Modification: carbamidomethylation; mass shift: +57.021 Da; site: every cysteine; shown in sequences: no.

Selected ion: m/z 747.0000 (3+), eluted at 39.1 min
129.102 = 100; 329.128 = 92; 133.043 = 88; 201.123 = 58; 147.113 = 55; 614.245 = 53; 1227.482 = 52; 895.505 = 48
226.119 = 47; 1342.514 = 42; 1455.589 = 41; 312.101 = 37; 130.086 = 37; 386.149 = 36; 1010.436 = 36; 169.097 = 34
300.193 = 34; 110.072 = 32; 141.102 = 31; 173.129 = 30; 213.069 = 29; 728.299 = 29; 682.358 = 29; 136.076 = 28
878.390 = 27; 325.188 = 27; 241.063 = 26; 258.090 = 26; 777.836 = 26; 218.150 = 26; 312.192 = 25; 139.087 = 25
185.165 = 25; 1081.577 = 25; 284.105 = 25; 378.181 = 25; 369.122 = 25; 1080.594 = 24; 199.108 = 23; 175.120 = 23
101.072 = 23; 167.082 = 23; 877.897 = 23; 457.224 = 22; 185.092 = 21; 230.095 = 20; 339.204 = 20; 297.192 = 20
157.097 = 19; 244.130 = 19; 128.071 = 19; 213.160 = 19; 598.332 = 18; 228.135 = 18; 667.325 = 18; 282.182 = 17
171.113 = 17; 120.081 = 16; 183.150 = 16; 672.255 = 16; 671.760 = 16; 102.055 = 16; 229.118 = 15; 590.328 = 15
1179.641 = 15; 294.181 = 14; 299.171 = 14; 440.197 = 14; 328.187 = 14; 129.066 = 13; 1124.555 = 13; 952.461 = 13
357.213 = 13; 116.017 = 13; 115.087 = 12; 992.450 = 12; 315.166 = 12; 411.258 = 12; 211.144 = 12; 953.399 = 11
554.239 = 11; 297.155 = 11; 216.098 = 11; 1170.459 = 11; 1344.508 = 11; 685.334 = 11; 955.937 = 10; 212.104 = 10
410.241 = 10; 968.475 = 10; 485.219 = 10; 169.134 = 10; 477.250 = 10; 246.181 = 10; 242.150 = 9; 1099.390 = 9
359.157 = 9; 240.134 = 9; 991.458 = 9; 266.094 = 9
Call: CPAGVSLVLDGCGCCRVCAK (prob. 99%)
Mods: only the fixed ones; Calculated monoisotopic mass: 2237.9836 Da; Precursor mass error: -2.4 ppm; Share of listed intensity explained: 51%; Observed mass: 2237.978 Da
Matched peaks: y1 147.11, y2 218.15, y3 378.18, y4 477.25, y7 953.40, y8 1010.44, y9 1170.46, y10 1227.48, y10++ 614.25, y11 1342.51, y11++ 671.76, y12 1455.59, y12++ 728.30, y13++ 777.84, y15++ 877.90, y17++ 955.94, y18++ 991.46, b2 258.09, b3 329.13, b4 386.15, b5 485.22, b7 685.33, y1-H2O 129.10, y1-NH3 130.09, y2-NH3 201.12, b6-H2O 554.24, b7-H2O 667.33, a1 133.04, a2 230.10, a5 457.22, int. PAG 226.12, int. AGV 228.14, int. GVS 244.13, int. VSL-H2O 282.18, int. VSL 300.19, int. AGVS 315.17, int. PAGV 325.19, int. VLD 328.19, int. GVSL 357.21

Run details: This sample is of Homo sapiens origin. Cell culture supernatants (secretome) of IL-1beta stimulated HUVECs were digested and analysed by shotgun LC-MS/MS on a Q Exactive orbitrap. Sample conditions: strain: HUVEC (primary human umbilical vein endothelial cells); material: cell culture supernatant (secretome); treatment: interleukin-1 beta; method: shotgun LC-MS/MS, Q Exactive. The peptides result from digestion with trypsin. Fragmentation: HCD.